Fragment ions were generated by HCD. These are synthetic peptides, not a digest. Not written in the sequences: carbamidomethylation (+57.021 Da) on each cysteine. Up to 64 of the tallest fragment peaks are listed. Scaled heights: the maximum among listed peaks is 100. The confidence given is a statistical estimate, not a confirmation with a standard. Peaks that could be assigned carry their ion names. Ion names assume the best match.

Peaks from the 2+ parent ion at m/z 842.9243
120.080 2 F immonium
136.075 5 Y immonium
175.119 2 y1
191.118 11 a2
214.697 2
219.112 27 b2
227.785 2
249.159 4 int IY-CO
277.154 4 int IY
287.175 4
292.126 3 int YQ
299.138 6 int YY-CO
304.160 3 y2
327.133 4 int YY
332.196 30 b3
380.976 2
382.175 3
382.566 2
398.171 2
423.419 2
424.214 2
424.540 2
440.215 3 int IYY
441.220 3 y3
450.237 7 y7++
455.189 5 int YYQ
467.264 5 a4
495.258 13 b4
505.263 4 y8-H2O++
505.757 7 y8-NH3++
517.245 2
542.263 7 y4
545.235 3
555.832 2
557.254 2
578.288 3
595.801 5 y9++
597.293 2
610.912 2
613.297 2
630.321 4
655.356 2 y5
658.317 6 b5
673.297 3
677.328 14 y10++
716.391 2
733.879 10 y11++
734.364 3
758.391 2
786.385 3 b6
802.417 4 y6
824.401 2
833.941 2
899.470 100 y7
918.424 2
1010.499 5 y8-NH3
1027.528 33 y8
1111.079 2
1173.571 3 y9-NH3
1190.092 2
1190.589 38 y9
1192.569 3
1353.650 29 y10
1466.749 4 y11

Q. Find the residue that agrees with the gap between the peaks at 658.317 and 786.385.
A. The observed gap, 128.068, agrees with the residue mass of glutamine (Q), 128.059.

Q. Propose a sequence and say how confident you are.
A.
* AFIYYQPFLTHER	99%

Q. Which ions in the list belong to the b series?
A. b2, b3, b4, b5 and b6.

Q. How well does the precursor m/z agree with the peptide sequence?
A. The m/z calculates to 842.9277, so the error is -4.1 ppm.